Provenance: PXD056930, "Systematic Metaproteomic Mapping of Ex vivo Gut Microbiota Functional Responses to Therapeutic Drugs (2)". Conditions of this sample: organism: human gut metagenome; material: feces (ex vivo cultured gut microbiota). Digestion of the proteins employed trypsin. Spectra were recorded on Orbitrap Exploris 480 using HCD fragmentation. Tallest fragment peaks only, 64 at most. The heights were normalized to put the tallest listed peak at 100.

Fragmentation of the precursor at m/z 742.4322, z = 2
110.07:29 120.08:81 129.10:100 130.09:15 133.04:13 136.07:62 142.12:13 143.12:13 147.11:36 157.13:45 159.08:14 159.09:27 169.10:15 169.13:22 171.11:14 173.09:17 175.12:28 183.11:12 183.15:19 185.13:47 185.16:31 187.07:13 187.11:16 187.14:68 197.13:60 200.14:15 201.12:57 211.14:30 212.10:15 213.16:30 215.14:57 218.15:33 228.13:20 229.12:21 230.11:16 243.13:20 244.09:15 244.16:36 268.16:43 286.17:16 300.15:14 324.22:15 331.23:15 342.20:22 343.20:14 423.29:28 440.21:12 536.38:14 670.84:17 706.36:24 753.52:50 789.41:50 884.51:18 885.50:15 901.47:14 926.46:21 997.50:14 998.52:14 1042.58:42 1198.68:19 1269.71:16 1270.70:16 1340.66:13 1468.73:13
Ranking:
#1 ITAGC(+57.02)EVPLLVLKA (0.90)
Modifications: carbamidomethylation on C5; Chemical formula: C67H118N16O19S; Monoisotopic mass: 1482.8480 Da; Precursor error: +1.3 ppm; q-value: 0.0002; Measured neutral mass: 1482.850 Da; Order not shown by the fragments: I1-T2, C5-V7, P8-V11, K13-A14
Peaks accounted for: 133.04 is C(cam) immonium; 187.14 is a(2); 197.13 is b(2)-H2O; 200.14 is y(2)-H2O; 201.12 is y(2)-NH3; 212.10 is int. TAG-H2O; 215.14 is b(2); 218.15 is y(2); 230.11 is int. TAG; 268.16 is b(3)-H2O; 286.17 is b(3); 324.22 is int. PLL; 331.23 is y(3); 343.20 is b(4); 423.29 is int. VPLL; 536.38 is int. PLLVL; 753.52 is y(7); 1198.68 is y(11); 1269.71 is y(12)